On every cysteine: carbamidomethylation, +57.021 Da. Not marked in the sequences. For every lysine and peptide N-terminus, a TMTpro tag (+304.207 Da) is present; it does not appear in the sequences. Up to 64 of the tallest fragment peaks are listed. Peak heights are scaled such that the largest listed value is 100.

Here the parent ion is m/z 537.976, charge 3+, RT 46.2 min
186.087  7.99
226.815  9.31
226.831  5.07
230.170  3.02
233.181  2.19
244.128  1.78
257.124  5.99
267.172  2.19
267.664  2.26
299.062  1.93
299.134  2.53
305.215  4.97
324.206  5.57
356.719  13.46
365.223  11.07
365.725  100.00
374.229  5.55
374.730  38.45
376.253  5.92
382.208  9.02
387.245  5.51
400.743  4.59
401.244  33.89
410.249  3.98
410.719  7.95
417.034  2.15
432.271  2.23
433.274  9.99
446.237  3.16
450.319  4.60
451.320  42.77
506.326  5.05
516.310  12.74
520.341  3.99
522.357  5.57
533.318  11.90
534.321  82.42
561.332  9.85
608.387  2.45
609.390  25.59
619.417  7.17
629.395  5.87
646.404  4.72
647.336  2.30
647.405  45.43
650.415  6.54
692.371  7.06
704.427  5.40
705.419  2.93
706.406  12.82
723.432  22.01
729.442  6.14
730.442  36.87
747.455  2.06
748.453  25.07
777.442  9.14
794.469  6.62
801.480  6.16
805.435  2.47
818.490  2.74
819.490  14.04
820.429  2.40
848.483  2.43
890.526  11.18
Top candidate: GAAGMAGAAGAAK, good, 90%
Elemental formula: C56[13C]14H120N16[15N]4O20S
Explained intensity: 12%
Bonds covered: 7 of 12
Source protein: Uncharacterized protein (Bd0524, Q6MQE6)
Location: 393-405
Protein's organism: Bdellovibrio bacteriovorus
Neutral mass: 1610.906 Da
Order not fixed by the main ion series: G1-A2, A3-G4, A6-G7, G10-A11
Interpreted peaks:
186.087  7.99 = ?
226.815  9.31 = ?
226.831  5.07 = ?
230.170  3.02 = ?
233.181  2.19 = ?
244.128  1.78 = ?
257.124  5.99 = ?
267.172  2.19 = ?
267.664  2.26 = ?
299.062  1.93 = ?
299.134  2.53 = ?
305.215  4.97 = intact tag
324.206  5.57 = ?
356.719  13.46 = ?
365.223  11.07 = ?
365.725  100.00 = ?
374.229  5.55 = ?
374.730  38.45 = ?
376.253  5.92 = ?
382.208  9.02 = ?
387.245  5.51 = ?
400.743  4.59 = ?
401.244  33.89 = ?
410.249  3.98 = ?
410.719  7.95 = ?
417.034  2.15 = ?
432.271  2.23 = ?
433.274  9.99 = b2
446.237  3.16 = ?
450.319  4.60 = ?
451.320  42.77 = y1
506.326  5.05 = ?
516.310  12.74 = ?
520.341  3.99 = ?
522.357  5.57 = y2
533.318  11.90 = ?
534.321  82.42 = ?
561.332  9.85 = b4
608.387  2.45 = ?
609.390  25.59 = ?
619.417  7.17 = ?
629.395  5.87 = ?
646.404  4.72 = ?
647.336  2.30 = ?
647.405  45.43 = ?
650.415  6.54 = y4
692.371  7.06 = b5
704.427  5.40 = y5-NH3
705.419  2.93 = ?
706.406  12.82 = ?
723.432  22.01 = ?
729.442  6.14 = ?
730.442  36.87 = ?
747.455  2.06 = ?
748.453  25.07 = ?
777.442  9.14 = ?
794.469  6.62 = ?
801.480  6.16 = ?
805.435  2.47 = ?
818.490  2.74 = ?
819.490  14.04 = ?
820.429  2.40 = b7
848.483  2.43 = ?
890.526  11.18 = ?
Looks chimeric with: AGTITAANASK (3+), giving b3 534.321, y3 609.390, b4 647.405, y4 723.432, b5 748.453, y5 794.469, b6 819.490, b7 890.526

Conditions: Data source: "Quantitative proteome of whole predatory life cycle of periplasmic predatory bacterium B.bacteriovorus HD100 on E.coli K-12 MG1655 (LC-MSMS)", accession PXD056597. The sample under study is from Bdellovibrio bacteriovorus HD100. Experimental condition: strain: HD100 and K-12 MG1655; material: cell pellet; genotype: wild type; medium: Ca/HEPES buffer. The proteins had been digested by trypsin. Instrument of acquisition: Orbitrap Fusion Lumos.